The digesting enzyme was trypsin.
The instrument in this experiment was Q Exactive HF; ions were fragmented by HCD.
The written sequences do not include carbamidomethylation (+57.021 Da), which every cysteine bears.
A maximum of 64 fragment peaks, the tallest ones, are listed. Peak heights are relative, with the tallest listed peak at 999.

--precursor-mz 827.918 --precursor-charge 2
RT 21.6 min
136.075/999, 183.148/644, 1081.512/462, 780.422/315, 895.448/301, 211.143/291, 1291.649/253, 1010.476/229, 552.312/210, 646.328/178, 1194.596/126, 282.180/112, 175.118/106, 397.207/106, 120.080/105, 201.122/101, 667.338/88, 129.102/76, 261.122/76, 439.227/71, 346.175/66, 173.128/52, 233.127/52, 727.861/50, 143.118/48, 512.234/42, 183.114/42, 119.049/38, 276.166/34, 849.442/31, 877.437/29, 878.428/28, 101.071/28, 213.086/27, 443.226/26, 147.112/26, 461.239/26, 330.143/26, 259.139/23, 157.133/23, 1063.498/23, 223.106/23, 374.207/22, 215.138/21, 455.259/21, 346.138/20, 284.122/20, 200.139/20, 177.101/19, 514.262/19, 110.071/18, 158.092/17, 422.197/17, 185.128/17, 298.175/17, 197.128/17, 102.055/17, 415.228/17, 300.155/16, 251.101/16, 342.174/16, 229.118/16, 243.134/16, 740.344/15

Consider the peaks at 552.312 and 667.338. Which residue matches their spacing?
The separation is 115.026, consistent with aspartate (D) at residue mass 115.027.

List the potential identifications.
LSYPIADDLDIYTR
Est. probability: 99%

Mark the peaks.
136.075 -> Y immonium | 157.133 -> IA-CO internal | 158.092 -> y1-NH3 | 173.128 -> a2 | 175.118 -> y1 | 183.114 -> b2-H2O | 183.148 -> PI-CO internal | 185.128 -> IA internal | 201.122 -> b2 | 211.143 -> PI internal | 223.106 -> SY-CO internal | 229.118 -> DL internal | 233.127 -> YP-CO internal | 251.101 -> SY internal | 259.139 -> y2-NH3 | 261.122 -> YP internal | 276.166 -> y2 | 282.180 -> PIA internal | 300.155 -> IAD internal | 346.175 -> b3-H2O | 374.207 -> YPI internal | 397.207 -> PIAD internal | 439.227 -> y3 | 443.226 -> b4-H2O | 461.239 -> b4 | 512.234 -> PIADD internal | 552.312 -> y4 | 646.328 -> y11++ | 667.338 -> y5 | 727.861 -> y12++ | 780.422 -> y6 | 877.437 -> y7-H2O | 878.428 -> y7-NH3 | 895.448 -> y7 | 1010.476 -> y8 | 1063.498 -> y9-H2O | 1081.512 -> y9 | 1194.596 -> y10 | 1291.649 -> y11

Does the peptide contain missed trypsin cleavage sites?
No, none.

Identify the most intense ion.
At m/z 136.075 the ion is Y immonium, which denotes the immonium ion of tyrosine.